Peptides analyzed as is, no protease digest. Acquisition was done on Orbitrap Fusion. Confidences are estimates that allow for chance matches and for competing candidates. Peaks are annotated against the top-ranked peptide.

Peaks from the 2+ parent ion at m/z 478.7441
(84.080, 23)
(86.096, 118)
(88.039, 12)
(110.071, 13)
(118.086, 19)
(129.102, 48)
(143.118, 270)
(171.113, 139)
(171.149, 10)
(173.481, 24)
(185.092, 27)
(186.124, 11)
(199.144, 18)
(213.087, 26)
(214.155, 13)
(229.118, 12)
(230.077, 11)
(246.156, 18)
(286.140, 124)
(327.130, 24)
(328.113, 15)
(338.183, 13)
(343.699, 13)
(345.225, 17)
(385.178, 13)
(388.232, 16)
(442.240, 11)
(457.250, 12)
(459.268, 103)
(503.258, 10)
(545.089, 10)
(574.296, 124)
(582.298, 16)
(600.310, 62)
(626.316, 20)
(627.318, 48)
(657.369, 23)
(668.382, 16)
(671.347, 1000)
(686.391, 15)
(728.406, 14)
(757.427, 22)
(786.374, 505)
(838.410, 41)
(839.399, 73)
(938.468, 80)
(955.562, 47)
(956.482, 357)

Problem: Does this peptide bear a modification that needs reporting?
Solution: No reportable modification.

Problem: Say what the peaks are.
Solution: 86.096 is imm. L/I, 88.039 is imm. D, 143.118 is a2, 171.113 is b2, 185.092 is int(DP-28), 213.087 is int(DP), 229.118 is int(LD), 230.077 is int(DN), 246.156 is y2, 286.140 is b3, 327.130 is int(PDN), 328.113 is int(DPD), 345.225 is y3, 385.178 is y7-17^2+, 442.240 is y4-17, 459.268 is y4, 574.296 is y5, 582.298 is int(PDNVR), 671.347 is y6, 786.374 is y7, 956.482 is prec

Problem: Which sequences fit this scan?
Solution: GLDPDNVRA - high

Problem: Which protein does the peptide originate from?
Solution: G-patch domain and KOW motifs-containing protein (GPKOW, Q92917), residues 263 to 271.

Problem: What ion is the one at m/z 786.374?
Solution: Identity of m/z 786.374: y7 - the last 7 residues (DPDNVRA), charge 1+.

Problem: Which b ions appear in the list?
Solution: b2 and b3.